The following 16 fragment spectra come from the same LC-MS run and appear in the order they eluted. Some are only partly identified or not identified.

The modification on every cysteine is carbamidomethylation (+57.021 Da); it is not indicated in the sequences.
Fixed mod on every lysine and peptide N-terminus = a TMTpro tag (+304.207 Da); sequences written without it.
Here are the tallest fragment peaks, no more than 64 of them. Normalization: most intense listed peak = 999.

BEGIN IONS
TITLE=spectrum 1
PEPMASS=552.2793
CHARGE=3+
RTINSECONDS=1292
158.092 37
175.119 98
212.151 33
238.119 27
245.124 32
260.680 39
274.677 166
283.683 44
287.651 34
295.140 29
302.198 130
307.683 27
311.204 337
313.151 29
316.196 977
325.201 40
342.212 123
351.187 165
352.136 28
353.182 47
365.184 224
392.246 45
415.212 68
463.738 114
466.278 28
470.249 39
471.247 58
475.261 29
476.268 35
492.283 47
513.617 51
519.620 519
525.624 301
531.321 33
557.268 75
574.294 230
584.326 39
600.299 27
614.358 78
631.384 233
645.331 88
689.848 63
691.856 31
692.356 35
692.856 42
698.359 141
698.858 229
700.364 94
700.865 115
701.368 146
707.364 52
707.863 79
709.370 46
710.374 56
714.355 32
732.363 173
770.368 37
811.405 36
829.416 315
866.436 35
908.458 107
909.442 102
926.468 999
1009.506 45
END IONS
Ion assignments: 175.119 [y1+] | 574.294 [y5+] | 287.651 [y5++] | 645.331 [y6+] | 732.363 [y7+] | 829.416 [y8+] | 415.212 [y8++] | 926.468 [y9+] | 463.738 [y9++] | 392.246 [b1+] | 274.677 [b2++] | 365.184 [b3++] | 158.092 [y1-NH3+] | 245.124 [y2-NH3+] | 557.268 [y5-NH3+] | 714.355 [y7-H2O+] | 811.405 [y8-H2O+] | 908.458 [y9-H2O+] | 909.442 [y9-NH3+] | 1009.506 [y10-H3PO4+] | 531.321 [b2-NH3+] | 631.384 [b3-H3PO4+] | 316.196 [b3-H3PO4++] | 492.283 [b7-H3PO4++] | 584.326 [b9-H3PO4++] | 701.368 [a3+] | 519.620 [precursor-H3PO4+++] | 295.140 [int. PSQ-H2O] | 313.151 [int. PSQ] | 353.182 [int. PPSA]
Possible identities:
  SRT[Phospho]PPSAPSQSR	very high, 99%
Explained intensity: 66%
Neutral mass: 1653.816 Da

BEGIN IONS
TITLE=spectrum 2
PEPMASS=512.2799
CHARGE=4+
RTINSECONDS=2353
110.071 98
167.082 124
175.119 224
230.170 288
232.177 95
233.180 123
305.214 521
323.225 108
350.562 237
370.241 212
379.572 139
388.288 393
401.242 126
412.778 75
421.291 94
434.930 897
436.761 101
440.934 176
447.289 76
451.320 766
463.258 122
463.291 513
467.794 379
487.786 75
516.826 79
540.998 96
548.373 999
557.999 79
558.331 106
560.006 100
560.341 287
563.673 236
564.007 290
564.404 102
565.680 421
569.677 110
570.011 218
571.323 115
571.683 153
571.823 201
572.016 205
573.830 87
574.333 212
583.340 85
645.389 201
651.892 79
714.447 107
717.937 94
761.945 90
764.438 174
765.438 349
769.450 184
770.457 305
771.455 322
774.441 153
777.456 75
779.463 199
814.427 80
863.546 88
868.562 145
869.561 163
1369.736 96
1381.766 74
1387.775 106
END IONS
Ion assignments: 451.320 [y1+] | 548.373 [y2+] | 412.778 [b2++] | 574.333 [b4++] | 714.447 [y4-H3PO4+] | 401.242 [y5-H3PO4++] | 447.289 [b3-H3PO4++] | 487.786 [precursor-H3PO4++++] | 305.214 [intact tag]
Possible identities:
  SKS[Phospho]RSPS[Phospho]PK	low, 50%
  SKS[Phospho]RS[Phospho]PSPK	very low, 30%
  S[Phospho]KSRSPS[Phospho]PK	very low, 10%
Neutral mass: 2045.090 Da

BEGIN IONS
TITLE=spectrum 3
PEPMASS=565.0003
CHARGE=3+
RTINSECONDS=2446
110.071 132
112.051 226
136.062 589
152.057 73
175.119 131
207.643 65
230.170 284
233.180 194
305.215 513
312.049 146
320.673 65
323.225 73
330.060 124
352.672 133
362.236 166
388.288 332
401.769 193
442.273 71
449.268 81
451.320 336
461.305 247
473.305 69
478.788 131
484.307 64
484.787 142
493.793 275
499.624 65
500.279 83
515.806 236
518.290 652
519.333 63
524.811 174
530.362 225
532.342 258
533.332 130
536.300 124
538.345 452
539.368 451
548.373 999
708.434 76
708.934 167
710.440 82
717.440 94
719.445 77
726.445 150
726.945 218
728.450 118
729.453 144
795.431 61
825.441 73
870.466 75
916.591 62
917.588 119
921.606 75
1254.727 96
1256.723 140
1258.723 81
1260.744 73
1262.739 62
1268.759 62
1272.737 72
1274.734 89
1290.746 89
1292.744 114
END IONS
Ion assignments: 451.320 [y1+] | 548.373 [y2+] | 539.368 [y4++] | 362.236 [b1+] | 449.268 [b2+] | 530.362 [y2-H2O+] | 518.290 [b3-H3PO4+] | 532.342 [precursor-H3PO4+++] | 305.215 [intact tag]
Possible identities:
  GSS[Phospho]PKPK	very high, 99%
Explained intensity: 33%
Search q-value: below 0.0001
Neutral mass: 1691.979 Da

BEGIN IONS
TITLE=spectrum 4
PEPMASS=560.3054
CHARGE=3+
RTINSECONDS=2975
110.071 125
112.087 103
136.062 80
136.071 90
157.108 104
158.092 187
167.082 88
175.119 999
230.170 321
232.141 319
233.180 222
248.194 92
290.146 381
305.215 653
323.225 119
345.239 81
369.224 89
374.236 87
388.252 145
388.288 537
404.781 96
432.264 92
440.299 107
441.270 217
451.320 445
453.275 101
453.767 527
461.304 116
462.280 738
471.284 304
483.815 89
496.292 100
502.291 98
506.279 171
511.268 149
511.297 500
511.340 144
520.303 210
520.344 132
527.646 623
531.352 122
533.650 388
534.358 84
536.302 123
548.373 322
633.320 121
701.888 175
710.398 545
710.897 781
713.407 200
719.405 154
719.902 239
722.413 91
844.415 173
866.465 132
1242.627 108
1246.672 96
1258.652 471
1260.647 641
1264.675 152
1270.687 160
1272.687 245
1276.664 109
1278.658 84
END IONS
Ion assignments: 175.119 [y1+] | 290.146 [y2+] | 633.320 [y5+] | 404.781 [b2++] | 440.299 [b3++] | 157.108 [y1-H2O+] | 158.092 [y1-NH3+] | 844.415 [y8-H3PO4+] | 531.352 [b5-H3PO4++] | 527.646 [precursor-H3PO4+++] | 112.087 [imm R-NH3] | 305.215 [intact tag]
Possible identities:
  KAAS[Phospho]LTEDR	very high, 98%
Explained intensity: 24%
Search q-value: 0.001
Neutral mass: 1677.894 Da

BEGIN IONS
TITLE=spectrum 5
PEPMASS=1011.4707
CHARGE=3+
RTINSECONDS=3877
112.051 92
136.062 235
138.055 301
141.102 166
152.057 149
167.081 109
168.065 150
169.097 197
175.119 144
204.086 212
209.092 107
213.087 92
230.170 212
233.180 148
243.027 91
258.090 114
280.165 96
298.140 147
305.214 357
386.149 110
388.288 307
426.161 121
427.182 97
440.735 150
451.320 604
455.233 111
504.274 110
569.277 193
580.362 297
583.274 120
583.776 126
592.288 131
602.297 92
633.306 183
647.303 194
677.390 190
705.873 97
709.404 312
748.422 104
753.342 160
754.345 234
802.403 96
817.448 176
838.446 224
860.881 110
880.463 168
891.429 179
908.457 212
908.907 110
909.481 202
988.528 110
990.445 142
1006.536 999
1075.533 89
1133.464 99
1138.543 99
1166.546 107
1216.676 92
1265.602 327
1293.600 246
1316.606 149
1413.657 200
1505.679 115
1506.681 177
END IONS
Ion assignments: 451.320 [y1+] | 580.362 [y2+] | 709.404 [y3+] | 838.446 [y4+] | 909.481 [y5+] | 1006.536 [y6+] | 1216.676 [y8+] | 677.390 [b3+] | 748.422 [b4+] | 908.457 [b5+] | 583.274 [b7++] | 1293.600 [b8+] | 647.303 [b8++] | 1505.679 [b10+] | 753.342 [b10++] | 988.528 [y6-H2O+] | 891.429 [b5-NH3+] | 880.463 [a5+] | 1265.602 [a8+] | 298.140 [int. PAE] | 386.149 [int. PCQ] | 427.182 [int. PAEE] | 305.214 [intact tag] | 583.776 [b7++ isotope] | 1506.681 [b10+ isotope]
Possible identities:
  RSEACPCQPDSGS[Phospho]PLPAEEEK	moderate, 80%
  RSEACPCQPDS[Phospho]GSPLPAEEEK	very low, 20%
Neutral mass: 3031.390 Da

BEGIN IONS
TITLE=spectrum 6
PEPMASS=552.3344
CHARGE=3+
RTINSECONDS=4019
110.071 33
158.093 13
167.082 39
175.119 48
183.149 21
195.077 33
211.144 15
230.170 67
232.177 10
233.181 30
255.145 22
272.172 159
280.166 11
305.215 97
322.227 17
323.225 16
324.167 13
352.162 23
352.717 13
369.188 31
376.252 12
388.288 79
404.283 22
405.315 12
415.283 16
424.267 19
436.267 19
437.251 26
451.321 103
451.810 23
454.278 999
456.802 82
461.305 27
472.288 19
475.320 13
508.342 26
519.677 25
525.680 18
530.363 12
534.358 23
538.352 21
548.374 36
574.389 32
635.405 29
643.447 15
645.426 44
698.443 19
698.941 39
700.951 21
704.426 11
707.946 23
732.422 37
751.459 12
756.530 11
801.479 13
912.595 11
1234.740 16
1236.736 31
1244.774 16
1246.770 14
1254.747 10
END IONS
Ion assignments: 451.321 [y1+] | 548.374 [y2+] | 645.426 [y3+] | 404.283 [b1+] | 475.320 [b2+] | 574.389 [b3+] | 415.283 [b5++] | 530.363 [y2-H2O+] | 912.595 [b6-H3PO4+] | 456.802 [b6-H3PO4++] | 519.677 [precursor-H3PO4+++] | 305.215 [intact tag]
Possible identities:
  VAVVRT[Phospho]PPK	high, 90%
Explained intensity: 18%
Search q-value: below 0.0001
Neutral mass: 1653.981 Da

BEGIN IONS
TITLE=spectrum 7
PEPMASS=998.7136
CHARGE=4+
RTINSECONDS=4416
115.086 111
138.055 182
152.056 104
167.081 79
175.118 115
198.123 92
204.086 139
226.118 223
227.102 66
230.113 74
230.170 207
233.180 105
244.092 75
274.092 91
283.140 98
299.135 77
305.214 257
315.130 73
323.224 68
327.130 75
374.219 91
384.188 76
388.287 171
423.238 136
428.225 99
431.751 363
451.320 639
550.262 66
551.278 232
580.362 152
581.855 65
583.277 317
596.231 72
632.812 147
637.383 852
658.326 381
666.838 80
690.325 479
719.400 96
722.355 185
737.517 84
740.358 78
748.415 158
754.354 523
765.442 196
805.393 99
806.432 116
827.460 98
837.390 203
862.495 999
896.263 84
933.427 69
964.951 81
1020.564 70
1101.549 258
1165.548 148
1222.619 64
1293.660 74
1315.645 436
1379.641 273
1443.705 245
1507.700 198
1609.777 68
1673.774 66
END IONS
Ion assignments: 451.320 [y1+] | 580.362 [y2+] | 637.383 [y3+] | 765.442 [y4+] | 862.495 [y5+] | 431.751 [y5++] | 1020.564 [y7+] | 1222.619 [y9+] | 1293.660 [y10+] | 719.400 [b3+] | 806.432 [b4+] | 1165.548 [b7+] | 583.277 [b7++] | 632.812 [b8++] | 1379.641 [b9+] | 690.325 [b9++] | 1507.700 [b10+] | 754.354 [b10++] | 748.415 [y4-NH3+] | 374.219 [y4-H2O++] | 423.238 [y5-NH3++] | 1101.549 [b7-CH4SO+] | 1315.645 [b9-CH4SO+] | 1443.705 [b10-CH4SO+] | 1673.774 [b12-H3PO4+] | 837.390 [b12-H3PO4++] | 964.951 [b15-H3PO4++] | 198.123 [int. QP-CO] | 226.118 [int. QP] | 230.113 [int. TQ] | 244.092 [int. DQ] | 283.140 [int. PQG] | 315.130 [int. AQD] | 384.188 [int. PSAQ] | 305.214 [intact tag]
Possible identities:
  REESPM[Oxidation]DVDQPS[Phospho]PSAQDTQSIASDGTPQGEK	very high, 98%
Explained intensity: 71%
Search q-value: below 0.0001
Neutral mass: 3990.825 Da

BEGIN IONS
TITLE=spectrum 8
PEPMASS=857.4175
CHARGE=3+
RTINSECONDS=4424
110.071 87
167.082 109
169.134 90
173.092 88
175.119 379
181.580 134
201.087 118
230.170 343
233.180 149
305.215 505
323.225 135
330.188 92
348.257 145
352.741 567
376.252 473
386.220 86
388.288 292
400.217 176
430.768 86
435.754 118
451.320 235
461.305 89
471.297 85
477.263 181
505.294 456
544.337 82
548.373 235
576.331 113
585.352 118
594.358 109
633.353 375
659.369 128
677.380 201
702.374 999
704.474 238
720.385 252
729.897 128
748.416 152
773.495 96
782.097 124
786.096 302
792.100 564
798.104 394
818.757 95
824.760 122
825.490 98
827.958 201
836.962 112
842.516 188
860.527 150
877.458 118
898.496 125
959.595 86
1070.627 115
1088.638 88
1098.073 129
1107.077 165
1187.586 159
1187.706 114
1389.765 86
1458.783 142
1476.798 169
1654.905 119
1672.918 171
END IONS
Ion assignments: 175.119 [y1+] | 704.474 [y3+] | 352.741 [y3++] | 376.252 [b1+] | 505.294 [b2+] | 633.353 [b3+] | 773.495 [y4-H3PO4+] | 860.527 [y5-H3PO4+] | 430.768 [y5-H3PO4++] | 959.595 [y6-H3PO4+] | 1088.638 [y7-H3PO4+] | 1187.706 [y8-H3PO4+] | 594.358 [y8-H3PO4++] | 1389.765 [y10-H3PO4+] | 1476.798 [y11-H3PO4+] | 1672.918 [y13-H3PO4+] | 836.962 [y13-H3PO4++] | 702.374 [b4-H3PO4+] | 898.496 [b6-H3PO4+] | 1187.586 [b9-H3PO4+] | 348.257 [a1+] | 824.760 [precursor-H3PO4+++] | 305.215 [intact tag]
Possible identities:
  AEQS[Phospho]PVSSDVEVSS[Phospho]PKR	high, 95%
Explained intensity: 46%
Neutral mass: 2569.231 Da

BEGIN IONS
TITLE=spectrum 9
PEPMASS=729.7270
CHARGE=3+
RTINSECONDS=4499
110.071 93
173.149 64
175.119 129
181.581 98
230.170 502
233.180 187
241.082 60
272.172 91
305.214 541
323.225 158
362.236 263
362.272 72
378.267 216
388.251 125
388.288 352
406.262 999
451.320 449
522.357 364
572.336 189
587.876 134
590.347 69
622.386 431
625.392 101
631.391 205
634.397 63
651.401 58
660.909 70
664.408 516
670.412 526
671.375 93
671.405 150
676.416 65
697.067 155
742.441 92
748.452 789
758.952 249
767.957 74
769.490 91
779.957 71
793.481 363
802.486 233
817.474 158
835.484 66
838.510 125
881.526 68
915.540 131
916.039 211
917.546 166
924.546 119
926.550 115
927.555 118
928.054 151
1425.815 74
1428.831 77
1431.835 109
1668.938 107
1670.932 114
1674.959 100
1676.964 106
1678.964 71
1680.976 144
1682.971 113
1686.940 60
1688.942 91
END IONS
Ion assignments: 451.320 [y1+] | 522.357 [y2+] | 651.401 [y3+] | 748.452 [y4+] | 406.262 [b1+] | 817.474 [y5-H3PO4+] | 625.392 [y6-H3PO4++] | 660.909 [y7-H3PO4++] | 572.336 [b3-H3PO4+] | 671.405 [b4-H3PO4+] | 742.441 [b5-H3PO4+] | 587.876 [b6-H3PO4++] | 671.375 [b7-H3PO4++] | 378.267 [a1+] | 697.067 [precursor-H3PO4+++] | 305.214 [intact tag]
Possible identities:
  TPS[Phospho]VAKS[Phospho]PEAK	moderate, 80%
  T[Phospho]PSVAKS[Phospho]PEAK	very low, 15%
Neutral mass: 2186.159 Da

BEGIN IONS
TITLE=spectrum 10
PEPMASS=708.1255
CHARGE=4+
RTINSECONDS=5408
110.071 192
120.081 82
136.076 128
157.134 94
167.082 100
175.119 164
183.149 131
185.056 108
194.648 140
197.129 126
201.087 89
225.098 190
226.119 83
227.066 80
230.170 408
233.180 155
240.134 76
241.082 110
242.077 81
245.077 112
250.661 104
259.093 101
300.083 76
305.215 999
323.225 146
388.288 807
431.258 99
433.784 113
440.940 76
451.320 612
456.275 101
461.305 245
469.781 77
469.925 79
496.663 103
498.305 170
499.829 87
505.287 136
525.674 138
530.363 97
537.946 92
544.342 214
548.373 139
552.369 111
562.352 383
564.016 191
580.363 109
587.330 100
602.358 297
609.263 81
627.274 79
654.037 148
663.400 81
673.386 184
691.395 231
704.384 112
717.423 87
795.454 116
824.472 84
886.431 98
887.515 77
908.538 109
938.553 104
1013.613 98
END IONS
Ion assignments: 451.320 [y1+] | 552.369 [y2+] | 795.454 [y4+] | 908.538 [y5+] | 663.400 [y3-NH3+] | 587.330 [b5-H3PO4++] | 110.071 [imm H] | 305.215 [intact tag]
Possible identities:
  IS[Phospho]SKS[Phospho]PGHM[Oxidation]VILDQTK	low, 45%
  ISS[Phospho]KS[Phospho]PGHM[Oxidation]VILDQTK	very low, 30%
  IS[Phospho]S[Phospho]KSPGHM[Oxidation]VILDQTK	very low, 15%
Neutral mass: 2828.473 Da

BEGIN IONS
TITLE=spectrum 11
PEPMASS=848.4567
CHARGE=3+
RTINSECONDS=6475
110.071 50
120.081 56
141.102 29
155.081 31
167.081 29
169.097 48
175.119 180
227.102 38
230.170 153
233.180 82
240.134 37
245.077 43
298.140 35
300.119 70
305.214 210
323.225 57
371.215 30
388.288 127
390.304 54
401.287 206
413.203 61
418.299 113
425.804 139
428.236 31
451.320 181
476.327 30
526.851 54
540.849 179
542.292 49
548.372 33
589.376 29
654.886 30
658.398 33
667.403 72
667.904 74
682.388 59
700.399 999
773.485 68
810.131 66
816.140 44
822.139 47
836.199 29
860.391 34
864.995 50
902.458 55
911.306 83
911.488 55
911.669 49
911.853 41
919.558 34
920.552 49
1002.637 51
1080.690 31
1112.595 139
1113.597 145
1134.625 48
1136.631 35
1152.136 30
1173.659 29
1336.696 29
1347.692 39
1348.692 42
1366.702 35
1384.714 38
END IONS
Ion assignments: 175.119 [y1+] | 401.287 [y3+] | 700.399 [y6+] | 902.458 [y8+] | 1112.595 [y10+] | 418.299 [b1+] | 425.804 [b2++] | 476.327 [b3++] | 1080.690 [b4+] | 540.849 [b4++] | 589.376 [b5++] | 682.388 [y6-H2O+] | 667.403 [b7-H3PO4++] | 390.304 [a1+] | 227.102 [int. EP] | 300.119 [int. SDP] | 413.203 [int. PLSD] | 305.214 [intact tag] | 667.904 [b7-H3PO4++ isotope] | 1113.597 [y10+ isotope]
Possible identities:
  IKTEPSS[Phospho]PLSDPSDIIR	high, 90%
  IKTEPS[Phospho]SPLSDPSDIIR	very low, 10%
Explained intensity: 56%
Neutral mass: 2542.348 Da

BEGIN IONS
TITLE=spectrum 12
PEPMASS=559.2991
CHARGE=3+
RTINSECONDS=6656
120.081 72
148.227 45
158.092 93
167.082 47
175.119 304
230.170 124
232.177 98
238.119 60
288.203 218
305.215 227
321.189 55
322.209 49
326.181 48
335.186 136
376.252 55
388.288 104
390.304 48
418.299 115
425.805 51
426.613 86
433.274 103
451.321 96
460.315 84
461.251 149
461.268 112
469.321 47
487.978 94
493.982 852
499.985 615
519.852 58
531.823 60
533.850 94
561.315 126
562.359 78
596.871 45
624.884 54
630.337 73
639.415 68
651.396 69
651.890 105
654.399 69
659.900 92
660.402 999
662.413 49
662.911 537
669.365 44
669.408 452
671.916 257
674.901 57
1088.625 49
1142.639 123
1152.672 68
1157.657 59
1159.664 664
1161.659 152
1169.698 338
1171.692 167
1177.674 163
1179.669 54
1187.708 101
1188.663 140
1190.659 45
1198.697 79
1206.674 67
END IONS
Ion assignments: 175.119 [y1+] | 288.203 [y2+] | 376.252 [b1+] | 158.092 [y1-NH3+] | 305.215 [intact tag]
Possible identities:
  AHTSLAPT[Phospho]PGALR	very low, 30%
  AHT[Phospho]SLAPTPGALR	very low, 10%
  AHTS[Phospho]LAPTPGALR	very low, 5%
Neutral mass: 1674.875 Da

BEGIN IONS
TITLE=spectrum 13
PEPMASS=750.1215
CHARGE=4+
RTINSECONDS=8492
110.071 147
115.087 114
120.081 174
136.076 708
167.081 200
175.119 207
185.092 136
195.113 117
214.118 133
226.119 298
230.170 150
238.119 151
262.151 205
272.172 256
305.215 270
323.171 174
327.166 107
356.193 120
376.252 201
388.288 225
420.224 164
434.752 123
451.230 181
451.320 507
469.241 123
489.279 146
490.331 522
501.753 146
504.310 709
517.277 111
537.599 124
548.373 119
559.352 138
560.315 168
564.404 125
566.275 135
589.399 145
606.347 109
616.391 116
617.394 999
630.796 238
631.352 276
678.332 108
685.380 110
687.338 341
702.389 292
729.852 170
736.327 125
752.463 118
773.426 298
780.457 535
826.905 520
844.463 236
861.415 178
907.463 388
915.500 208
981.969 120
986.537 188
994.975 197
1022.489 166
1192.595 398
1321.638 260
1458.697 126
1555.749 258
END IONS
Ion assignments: 175.119 [y1+] | 262.151 [y2+] | 907.463 [y8+] | 1022.489 [y9+] | 1192.595 [y11+] | 1321.638 [y12+] | 1458.697 [y13+] | 729.852 [y13++] | 1555.749 [y14+] | 826.905 [y15++] | 376.252 [b1+] | 504.310 [b2+] | 617.394 [b3+] | 780.457 [b4+] | 861.415 [y16-H3PO4++] | 589.399 [a3+] | 752.463 [a4+] | 167.081 [int. PS-H2O] | 185.092 [int. PS] | 195.113 [int. PP] | 110.071 [imm H] | 120.081 [imm F] | 136.076 [imm Y] | 305.215 [intact tag]
Possible identities:
  AQLYLPSTS[Phospho]PPHEGLDGFAQELSR	high, 90%
  AQLYLPS[Phospho]TSPPHEGLDGFAQELSR	very low, 5%
Explained intensity: 49%
Neutral mass: 2996.457 Da

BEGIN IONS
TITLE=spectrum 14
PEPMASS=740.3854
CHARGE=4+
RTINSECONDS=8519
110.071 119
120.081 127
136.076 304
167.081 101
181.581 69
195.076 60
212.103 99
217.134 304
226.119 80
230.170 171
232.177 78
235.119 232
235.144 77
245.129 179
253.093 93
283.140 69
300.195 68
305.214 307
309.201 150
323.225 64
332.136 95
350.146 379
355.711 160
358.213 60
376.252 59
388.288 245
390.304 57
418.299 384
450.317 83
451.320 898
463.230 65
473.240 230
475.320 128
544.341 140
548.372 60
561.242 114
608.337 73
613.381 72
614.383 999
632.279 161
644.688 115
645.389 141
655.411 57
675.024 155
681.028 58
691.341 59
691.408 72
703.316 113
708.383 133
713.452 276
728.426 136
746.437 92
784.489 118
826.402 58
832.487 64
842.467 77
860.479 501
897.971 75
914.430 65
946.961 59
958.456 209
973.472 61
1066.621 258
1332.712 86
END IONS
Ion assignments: 451.320 [y1+] | 614.383 [y2+] | 713.452 [y3+] | 784.489 [y4+] | 1066.621 [y7+] | 708.383 [y10++] | 418.299 [b1+] | 475.320 [b2+] | 958.456 [b6+] | 946.961 [b14++] | 544.341 [b3-H3PO4+] | 645.389 [b4-H3PO4+] | 746.437 [b5-H3PO4+] | 826.402 [b5-H2O+] | 860.479 [b6-H3PO4+] | 1332.712 [b10-H3PO4+] | 897.971 [b14-H3PO4++] | 390.304 [a1+] | 212.103 [int. NP] | 217.134 [int. PF-CO] | 235.119 [int. PH] | 245.129 [int. PF] | 253.093 [int. HD] | 283.140 [int. PNA] | 350.146 [int. PHD] | 358.213 [int. PFL] | 463.230 [int. DIPH] | 473.240 [int. PFLD] | 561.242 [int. PHDPN] | 632.279 [int. PHDPNA] | 110.071 [imm H] | 120.081 [imm F] | 136.076 [imm Y] | 305.214 [intact tag]
Possible identities:
  IGS[Phospho]TTNPFLDIPHDPNAAVYK	high, 90%
  IGST[Phospho]TNPFLDIPHDPNAAVYK	very low, 5%
Explained intensity: 73%
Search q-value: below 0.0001
Neutral mass: 2957.512 Da

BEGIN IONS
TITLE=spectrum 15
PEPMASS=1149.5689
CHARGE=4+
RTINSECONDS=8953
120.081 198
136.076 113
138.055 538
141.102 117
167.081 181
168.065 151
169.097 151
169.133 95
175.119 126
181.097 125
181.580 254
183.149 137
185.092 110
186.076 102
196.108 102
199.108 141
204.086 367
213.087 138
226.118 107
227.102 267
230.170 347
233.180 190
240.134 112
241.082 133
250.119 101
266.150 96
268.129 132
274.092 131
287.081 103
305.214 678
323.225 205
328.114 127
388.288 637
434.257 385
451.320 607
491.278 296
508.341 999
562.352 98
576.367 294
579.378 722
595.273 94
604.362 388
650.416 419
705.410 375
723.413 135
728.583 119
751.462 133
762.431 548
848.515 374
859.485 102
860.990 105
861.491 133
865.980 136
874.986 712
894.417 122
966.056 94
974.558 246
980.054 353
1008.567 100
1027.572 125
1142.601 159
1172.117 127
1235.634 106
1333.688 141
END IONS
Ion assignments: 451.320 [y1+] | 508.341 [y2+] | 579.378 [y3+] | 650.416 [y4+] | 751.462 [y5+] | 848.515 [y6+] | 434.257 [b1+] | 491.278 [b2+] | 604.362 [b3+] | 705.410 [b4+] | 762.431 [b5+] | 859.485 [b6+] | 1027.572 [b8+] | 1142.601 [b9+] | 874.986 [b12++] | 980.054 [b14++] | 1008.567 [b15++] | 1172.117 [b18++] | 562.352 [y3-NH3+] | 974.558 [y8-H3PO4+] | 1235.634 [y10-H3PO4+] | 865.980 [b12-H2O++] | 576.367 [a3+] | 141.102 [int. PA-CO] | 169.097 [int. PA] | 181.097 [int. PT-H2O] | 185.092 [int. PD-CO] | 199.108 [int. PT] | 213.087 [int. PD] | 266.150 [int. PPA] | 328.114 [int. PDD] | 595.273 [int. PIGPDD] | 120.081 [imm F] | 305.214 [intact tag]
Possible identities:
  EGITGPPADSSKPIGPDDAIDALSSDFTCGS[Phospho]PTAAGK	high, 95%
Explained intensity: 64%
Neutral mass: 4594.246 Da

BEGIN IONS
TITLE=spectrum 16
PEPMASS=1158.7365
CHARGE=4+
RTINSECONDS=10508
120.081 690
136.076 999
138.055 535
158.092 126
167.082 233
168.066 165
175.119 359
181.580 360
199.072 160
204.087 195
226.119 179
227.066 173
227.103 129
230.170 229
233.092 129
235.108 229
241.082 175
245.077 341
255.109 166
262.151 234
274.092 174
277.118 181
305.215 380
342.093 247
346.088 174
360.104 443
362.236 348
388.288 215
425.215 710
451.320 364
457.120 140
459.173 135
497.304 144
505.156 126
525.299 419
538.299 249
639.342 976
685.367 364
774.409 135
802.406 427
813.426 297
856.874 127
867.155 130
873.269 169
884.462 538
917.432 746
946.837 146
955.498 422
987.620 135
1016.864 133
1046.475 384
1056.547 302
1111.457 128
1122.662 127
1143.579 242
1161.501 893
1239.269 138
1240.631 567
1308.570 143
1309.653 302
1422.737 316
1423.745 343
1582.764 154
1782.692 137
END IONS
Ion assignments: 175.119 [y1+] | 262.151 [y2+] | 425.215 [y3+] | 538.299 [y4+] | 685.367 [y5+] | 813.426 [y6+] | 884.462 [y7+] | 955.498 [y8+] | 1056.547 [y9+] | 1143.579 [y10+] | 1240.631 [y11+] | 362.236 [b1+] | 525.299 [b2+] | 639.342 [b3+] | 802.406 [b4+] | 917.432 [b5+] | 1046.475 [b6+] | 1161.501 [b7+] | 1308.570 [b8+] | 1782.692 [b12+] | 158.092 [y1-NH3+] | 1309.653 [y12-H3PO4+] | 1422.737 [y13-H3PO4+] | 1582.764 [y14-H3PO4+] | 497.304 [a2+] | 774.409 [a4+] | 227.066 [int. DE-H2O] | 245.077 [int. DE] | 277.118 [int. FE] | 342.093 [int. DED-H2O] | 346.088 [int. DDD] | 360.104 [int. DED] | 459.173 [int. DDDL] | 120.081 [imm F] | 136.076 [imm Y] | 305.215 [intact tag] | 1423.745 [y13-H3PO4+ isotope]
Possible identities:
  GYNYDEDFEDDDLYGQSVEDDYCIS[Phospho]PSTAAQFIYSR	very high, 99%
Explained intensity: 73%
Neutral mass: 4630.917 Da

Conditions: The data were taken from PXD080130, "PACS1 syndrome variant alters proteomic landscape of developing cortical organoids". The analysed material came from Homo sapiens. The sample: material: cortical organoids. Peptides were produced with trypsin as the protease. Fragmentation: HCD; instrument: Orbitrap Fusion Lumos.